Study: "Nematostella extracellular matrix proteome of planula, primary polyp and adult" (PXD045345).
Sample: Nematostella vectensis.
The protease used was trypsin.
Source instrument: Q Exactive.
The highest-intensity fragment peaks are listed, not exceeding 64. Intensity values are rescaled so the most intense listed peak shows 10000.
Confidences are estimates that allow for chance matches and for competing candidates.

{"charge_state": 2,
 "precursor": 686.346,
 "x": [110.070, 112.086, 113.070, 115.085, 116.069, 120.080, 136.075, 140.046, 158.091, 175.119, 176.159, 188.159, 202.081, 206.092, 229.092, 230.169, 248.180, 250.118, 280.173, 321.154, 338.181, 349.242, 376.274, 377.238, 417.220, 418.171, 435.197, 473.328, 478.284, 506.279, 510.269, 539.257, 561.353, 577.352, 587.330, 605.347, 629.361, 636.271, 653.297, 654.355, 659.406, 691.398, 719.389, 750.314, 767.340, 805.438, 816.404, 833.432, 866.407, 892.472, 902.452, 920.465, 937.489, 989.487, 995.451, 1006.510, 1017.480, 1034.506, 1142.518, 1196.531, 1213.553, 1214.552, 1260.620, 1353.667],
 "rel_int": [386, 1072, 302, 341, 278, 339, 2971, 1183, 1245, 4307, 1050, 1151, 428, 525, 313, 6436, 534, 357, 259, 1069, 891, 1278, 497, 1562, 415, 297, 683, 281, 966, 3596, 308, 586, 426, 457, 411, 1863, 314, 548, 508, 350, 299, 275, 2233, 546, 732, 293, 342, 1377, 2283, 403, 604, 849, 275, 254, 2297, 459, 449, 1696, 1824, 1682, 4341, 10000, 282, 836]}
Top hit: [TMT6plex]-FEVNNSNYR, 99%
Theoretical neutral mass: 1370.6782 Da | Share of listed intensity explained: 61% | Bond coverage: 8 of 8 | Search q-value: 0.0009 | Species: Nematostella vectensis | Measured neutral mass: 1370.677 Da
Ion assignments: imm. R-17 at 112.086, imm. F at 120.080, imm. Y at 136.075, y1-17 at 158.091, y1 at 175.119, int. NS at 202.081, int. NN at 229.092, intact tag at 230.169, y2-17 at 321.154, y2 at 338.181, a1 at 349.242, b1 at 377.238, y3-17 at 435.197, a2 at 478.284, b2 at 506.279, y4 at 539.257, a3 at 577.352, b3 at 605.347, y5-17 at 636.271, y5 at 653.297, a4 at 691.398, b4 at 719.389, y6-17 at 750.314, y6 at 767.340, a5 at 805.438, b5-17 at 816.404, b5 at 833.432, y7 at 866.407, a6 at 892.472, b6-18 at 902.452, b6 at 920.465, y8 at 995.451, a7 at 1006.510, b7-17 at 1017.480, b7 at 1034.506